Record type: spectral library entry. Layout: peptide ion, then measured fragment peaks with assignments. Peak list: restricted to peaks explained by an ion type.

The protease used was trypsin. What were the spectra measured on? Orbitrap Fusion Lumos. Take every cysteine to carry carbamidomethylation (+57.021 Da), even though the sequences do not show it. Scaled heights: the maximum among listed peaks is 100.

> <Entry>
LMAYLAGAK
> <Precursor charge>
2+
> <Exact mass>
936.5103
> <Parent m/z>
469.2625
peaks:
101.0708 <8> [internal-AG-CO] 104.0524 <5> [M immonium] 129.0656 <3> [internal-AG] 129.1020 <10> [y1-H2O] 130.0856 <5> [y1-NH3]
136.0755 <80> [Y immonium] 147.1126 <10> [y1] 201.1233 <4> [y2-NH3] 207.1130 <8> [internal-AY-CO] 217.1364 <70> [a2]
218.1486 <4> [y2] 235.1076 <11> [internal-AY] 245.1310 <17> [b2] 275.1704 <22> [y3] 316.1695 <5> [b3]
346.2066 <25> [y4] 348.1915 <10> [internal-AYL] 366.1482 <5> [internal-MAY] 419.2308 <4> [internal-AYLA] 459.2929 <21> [y5]
622.3528 <16> [y6] 693.3923 <100> [y7] 824.4321 <36> [y8]
$$$$
Est. probability: 99%

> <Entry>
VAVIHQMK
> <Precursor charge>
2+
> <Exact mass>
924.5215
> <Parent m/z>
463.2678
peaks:
104.0527 <2> [M immonium] 110.0711 <16> [H immonium] 129.1020 <9> [y1-H2O] 130.0862 <6> [y1-NH3] 143.1176 <65> [a2]
147.1125 <14> [y1] 171.1125 <67> [b2] 185.1643 <13> [internal-VI-CO] 213.1590 <3> [internal-VI] 223.1556 <2> [internal-IH-CO]
232.1121 <1> [internal-QM-CO] 251.1500 <13> [internal-IH] 260.1060 <2> [internal-QM] 266.1242 <33> [internal-HQ] 270.1803 <18> [b3]
278.1513 <4> [y2] 284.1975 <1> [internal-AVI] 350.2182 <13> [internal-VIH] 379.2085 <21> [internal-IHQ] 388.2001 <18> [y3-H2O]
389.1845 <21> [y3-NH3] 397.1649 <6> [internal-HQM] 406.2106 <28> [y3] 421.2544 <8> [internal-AVIH] 478.2766 <15> [internal-VIHQ]
492.3277 <2> [a5] 510.2502 <5> [internal-IHQM] 520.3278 <2> [b5] 525.2595 <5> [y4-H2O] 526.2464 <3> [y4-NH3]
543.2695 <100> [y4] 639.3304 <3> [y5-NH3] 648.3831 <3> [b6] 656.3534 <87> [y5] 738.3928 <2> [y6-NH3]
755.4211 <75> [y6] 809.4363 <2> [y7-NH3] 826.4583 <71> [y7]
$$$$
Est. probability: 99%

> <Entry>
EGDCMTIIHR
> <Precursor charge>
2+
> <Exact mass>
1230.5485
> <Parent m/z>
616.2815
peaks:
102.0549 <18> [a1] 133.0429 <16> [C(cam) immonium] 169.0606 <7> [b2-H2O] 175.1188 <37> [y1] 284.0871 <15> [b3-H2O]
295.1504 <7> [y2-NH3] 312.1775 <53> [y2] 408.2350 <5> [y3-NH3] 425.2616 <57> [y3] 444.1182 <23> [b4-H2O]
465.7345 <9> [y7 2+] 523.2453 <5> [y8 2+] 538.3447 <41> [y4] 639.3929 <100> [y5] 676.2057 <12> [b6-H2O]
770.4334 <54> [y6] 930.4629 <23> [y7] 1045.4882 <9> [y8]
$$$$
Est. probability: 99%

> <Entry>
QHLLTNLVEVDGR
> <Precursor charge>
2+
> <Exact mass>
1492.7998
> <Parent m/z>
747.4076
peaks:
101.0707 <2> [a1] 110.0711 <24> [H immonium] 158.0922 <2> [y1-NH3] 175.1184 <7> [y1] 199.1802 <2> [internal-LL-CO]
201.1230 <12> [internal-VE-CO] 215.1132 <2> [y2-NH3] 223.1553 <6> [internal-HL-CO] 227.1752 <2> [internal-LL] 229.1179 <8> [internal-VE]
232.1399 <74> [y2] 238.1287 <2> [a2] 248.1138 <46> [b2-H2O] 249.0973 <96> [b2-NH3] 251.1497 <7> [internal-HL]
266.1243 <36> [b2] 329.1840 <4> [internal-LTN] 330.1405 <3> [y3-NH3] 342.2012 <3> [internal-LVE] 347.1667 <7> [y3]
361.1974 <16> [b3-H2O] 362.1812 <56> [b3-NH3] 379.2075 <32> [b3] 442.2628 <4> [internal-LLTN] 446.2356 <10> [y4]
474.2808 <6> [b4-H2O] 475.2656 <12> [b4-NH3] 492.2946 <2> [b4] 558.3077 <7> [y10 2+] 575.2734 <16> [y5]
674.3463 <25> [y6] 689.3754 <3> [b6-H2O] 690.3588 <9> [b6-NH3] 707.3799 <2> [b6] 787.4315 <18> [y7]
802.4520 <2> [b7-H2O] 803.4377 <8> [b7-NH3] 901.4741 <42> [y8] 984.5101 <3> [y9-H2O] 985.4900 <5> [y9-NH3]
1002.5179 <95> [y9] 1030.5601 <2> [b9-H2O] 1031.5475 <2> [b9-NH3] 1097.5875 <7> [y10-H2O] 1115.6031 <98> [y10]
1210.6764 <3> [y11-H2O] 1211.6646 <6> [y11-NH3] 1228.6864 <100> [y11] 1244.6599 <8> [b11-H2O] 1365.7491 <9> [y12]
$$$$
Est. probability: 99%

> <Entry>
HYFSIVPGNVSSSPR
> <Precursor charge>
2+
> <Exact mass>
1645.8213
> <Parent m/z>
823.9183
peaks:
110.0711 <36> [H immonium] 120.0801 <1> [F immonium] 136.0750 <3> [Y immonium] 175.1187 <1> [y1] 255.1435 <2> [y2-NH3]
269.1230 <2> [internal-PGN] 272.1700 <4> [y2] 273.1340 <54> [a2] 283.1433 <2> [internal-YF-CO] 301.1286 <64> [b2]
311.1367 <2> [internal-YF] 368.1905 <4> [internal-VPGN] 380.1594 <3> [internal-YFS-H2O] 398.1712 <2> [internal-YFS] 430.1860 <33> [b3-H2O]
448.1956 <12> [b3] 455.2240 <1> [internal-PGNVS] 517.2179 <11> [b4-H2O] 533.2661 <2> [y5] 535.2291 <9> [b4]
620.3154 <5> [a5] 630.3017 <11> [b5-H2O] 632.3339 <2> [y6] 648.3105 <6> [b5] 719.3882 <4> [a6]
729.3658 <3> [b6-H2O] 746.3813 <1> [y7] 747.3798 <8> [b6] 803.4004 <5> [y8] 814.9156 <4> [prec-H2O 2+]
882.4430 <3> [y9-H2O] 883.4243 <6> [y9-NH3] 900.4515 <100> [y9] 982.4989 <1> [y10-NH3] 999.5200 <40> [y10]
1112.6033 <14> [y11] 1199.6354 <36> [y12] 1328.6917 <2> [y13-H2O] 1346.7026 <80> [y13] 1509.7697 <10> [y14]
$$$$
Est. probability: 99%